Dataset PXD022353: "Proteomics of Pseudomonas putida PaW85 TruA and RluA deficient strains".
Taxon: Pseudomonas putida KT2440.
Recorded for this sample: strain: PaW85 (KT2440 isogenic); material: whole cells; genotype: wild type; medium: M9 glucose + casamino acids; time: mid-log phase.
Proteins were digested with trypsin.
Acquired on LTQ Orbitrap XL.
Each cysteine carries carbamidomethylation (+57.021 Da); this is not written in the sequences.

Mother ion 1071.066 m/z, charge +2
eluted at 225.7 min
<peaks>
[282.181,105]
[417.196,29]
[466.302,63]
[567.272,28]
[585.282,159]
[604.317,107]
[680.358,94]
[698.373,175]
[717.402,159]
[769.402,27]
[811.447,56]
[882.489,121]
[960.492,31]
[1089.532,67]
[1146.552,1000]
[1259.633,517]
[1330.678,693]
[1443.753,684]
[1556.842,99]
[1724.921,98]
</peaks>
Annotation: 1146.55 -> y10, 1330.68 -> y12, 1443.75 -> y13, 1259.63 -> y11, 698.37 -> b7, 585.28 -> b6, 717.40 -> y6, 882.49 -> b9, 604.32 -> y5, 282.18 -> int PAI, 1556.84 -> y14, 1724.92 -> y16, 680.36 -> b7-18, 1089.53 -> y9, 466.30 -> int PAILA, 811.45 -> b8, 960.49 -> y8, 417.20 -> b4, 567.27 -> b6-18
Match: LTDSPAILAIGEQDLGLQMR [99%]
Modifications: none; Cleavages seen: 10 of 19; Neutral mass: 2140.117 Da